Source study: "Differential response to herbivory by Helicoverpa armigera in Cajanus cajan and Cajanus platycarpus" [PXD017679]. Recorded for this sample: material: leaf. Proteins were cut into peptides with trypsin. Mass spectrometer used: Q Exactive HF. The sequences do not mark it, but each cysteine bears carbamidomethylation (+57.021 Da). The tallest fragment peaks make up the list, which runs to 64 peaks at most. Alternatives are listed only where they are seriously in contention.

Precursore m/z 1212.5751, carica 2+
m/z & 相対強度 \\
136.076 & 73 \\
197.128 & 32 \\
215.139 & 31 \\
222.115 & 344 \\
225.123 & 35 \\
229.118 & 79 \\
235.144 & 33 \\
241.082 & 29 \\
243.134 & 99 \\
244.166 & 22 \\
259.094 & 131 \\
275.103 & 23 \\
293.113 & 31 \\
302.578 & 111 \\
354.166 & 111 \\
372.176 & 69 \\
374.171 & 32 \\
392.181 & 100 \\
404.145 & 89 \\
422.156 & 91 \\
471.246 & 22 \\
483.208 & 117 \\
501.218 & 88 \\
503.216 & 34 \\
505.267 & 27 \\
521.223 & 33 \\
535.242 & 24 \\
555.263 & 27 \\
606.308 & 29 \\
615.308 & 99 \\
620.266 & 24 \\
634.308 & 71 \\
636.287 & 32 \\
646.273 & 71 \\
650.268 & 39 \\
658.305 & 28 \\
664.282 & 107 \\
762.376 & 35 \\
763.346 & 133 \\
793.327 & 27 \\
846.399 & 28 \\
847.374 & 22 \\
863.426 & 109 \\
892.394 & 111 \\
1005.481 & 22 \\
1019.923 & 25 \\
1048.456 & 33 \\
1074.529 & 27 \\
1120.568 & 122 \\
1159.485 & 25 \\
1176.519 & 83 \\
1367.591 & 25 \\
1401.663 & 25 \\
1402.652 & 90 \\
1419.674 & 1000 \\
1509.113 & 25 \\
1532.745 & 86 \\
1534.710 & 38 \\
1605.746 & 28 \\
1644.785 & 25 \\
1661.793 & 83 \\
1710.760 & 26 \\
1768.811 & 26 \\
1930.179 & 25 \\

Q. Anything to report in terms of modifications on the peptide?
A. The answer is yes: deamidation on Q4.

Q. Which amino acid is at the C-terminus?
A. It is lysine (K).

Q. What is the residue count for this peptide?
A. 21 residues in total.

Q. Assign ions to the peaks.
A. 136.076 is immonium Y; 215.139 is a2; 225.123 is b2-H2O; 229.118 is VE internal; 241.082 is EQ(+0.98)-H2O internal; 243.134 is b2; 244.166 is y2; 259.094 is EQ(+0.98) internal; 293.113 is Q(+0.98)Y internal; 354.166 is b3-H2O; 372.176 is b3; 392.181 is Q(+0.98)YV internal; 404.145 is EQ(+0.98)Y-H2O internal; 422.156 is EQ(+0.98)Y internal; 483.208 is b4-H2O; 501.218 is b4; 505.267 is YVEI internal; 521.223 is EQ(+0.98)YV internal; 535.242 is LEQ(+0.98)Y internal; 615.308 is y5; 636.287 is a5; 646.273 is b5-H2O; 664.282 is b5; 762.376 is y6; 763.346 is b6; 846.399 is y7-NH3; 863.426 is y7; 892.394 is b7; 1005.481 is b8; 1120.568 is y10; 1401.663 is y13-H2O; 1402.652 is y13-NH3; 1419.674 is y13; 1532.745 is y14; 1661.793 is y15

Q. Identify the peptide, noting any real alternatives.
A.
- ELEQ(+0.98)YVEIPSDSGITFNEQPK (99%)

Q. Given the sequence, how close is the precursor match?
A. The theoretical value, m/z 1212.5763, yields a relative error of -1.0 ppm.